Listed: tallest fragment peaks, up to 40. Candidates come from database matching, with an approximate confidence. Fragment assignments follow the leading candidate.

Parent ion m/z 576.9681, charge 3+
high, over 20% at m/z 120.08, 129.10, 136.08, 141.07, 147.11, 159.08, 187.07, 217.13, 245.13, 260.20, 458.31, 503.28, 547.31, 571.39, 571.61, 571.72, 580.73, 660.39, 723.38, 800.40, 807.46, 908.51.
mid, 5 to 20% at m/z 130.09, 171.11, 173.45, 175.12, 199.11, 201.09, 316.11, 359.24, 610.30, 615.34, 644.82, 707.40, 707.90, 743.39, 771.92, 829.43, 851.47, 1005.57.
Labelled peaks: 120.08 [immonium F] | 129.10 [y1-H2O] | 147.11 [y1] | 136.08 [immonium Y] | 187.07 [b2] | 159.08 [a2] | 260.20 [y2] | 316.11 [b3] | 130.09 [y1-NH3] | 771.92 [y13++] | 829.43 [y14++] | 615.34 [y10++] | 851.47 [y7] | 707.90 [y12++ isotope] | 707.40 [y12++]
Peptide: ADEALSYKDVMFVLK
Probability correct: 99%
Other candidates: none
Formula: C79H125N17O24S
Calculated monoisotopic mass: 1727.8804 Da
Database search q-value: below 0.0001
Source protein: Biopolymer transport protein ExbD-like (SMUL_0690, A0AA86AKK1)
Protein positions: 100-114
Measured neutral mass: 1727.882 Da
Order not shown by the fragments: A4-L5, S6-K8, D9-V13

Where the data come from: Species listed for the study: Sulfurospirillum multivorans and Sulfurospirillum cavolei NBRC 109482. Proteomics of Sulfurospirillum multivorans and Sulfurospirillum cavolei to study fermentative hydrogen production. Cells were grown on pyruvate alone (fermentation) or pyruvate with fumarate as electron acceptor (respiration), and their proteomes were compared to identify the hydrogenase and enzymes involved in fermentation. Cells lysed by bead mill; crude extract run briefly into SDS gel, band excised, reduced, alkylated, trypsin digested, ZipTip desalted; nano-LC C18 90 min gradient, Orbitrap Fusion DDA with HCD. Experimental condition: material: cells; extract: crude extract, short SDS gel cleanup. The enzyme used for digestion was trypsin. These are HCD spectra acquired on Orbitrap Fusion.